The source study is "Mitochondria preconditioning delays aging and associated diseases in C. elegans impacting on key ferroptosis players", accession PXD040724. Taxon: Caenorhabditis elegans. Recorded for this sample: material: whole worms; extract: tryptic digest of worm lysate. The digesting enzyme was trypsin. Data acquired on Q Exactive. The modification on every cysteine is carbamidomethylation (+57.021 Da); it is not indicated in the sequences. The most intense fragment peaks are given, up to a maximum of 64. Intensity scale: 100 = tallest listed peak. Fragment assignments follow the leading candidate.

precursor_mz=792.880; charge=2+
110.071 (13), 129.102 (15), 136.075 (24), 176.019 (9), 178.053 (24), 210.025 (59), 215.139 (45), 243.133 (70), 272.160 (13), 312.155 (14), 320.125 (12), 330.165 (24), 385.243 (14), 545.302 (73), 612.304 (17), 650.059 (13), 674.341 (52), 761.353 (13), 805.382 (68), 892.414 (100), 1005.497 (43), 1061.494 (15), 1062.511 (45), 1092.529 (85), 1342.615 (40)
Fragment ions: 545.30: y(5), 674.34: y(6), 805.38: y(7), 892.41: y(8), 1005.50: y(9), 1092.53: y(10), 1342.62: y(12), 243.13: b(2), 330.17: b(3), 312.16: b(3)-H2O, 215.14: a(2), 136.08: Imm-Y
Possible peptides:
1) LESYSLSMEPVSSR 99%
PTMs: none
Molecular formula: C67H109N17O25S
Calculated mass: 1583.7501 Da
Species: Caenorhabditis elegans
Precursor neutral mass: 1583.745 Da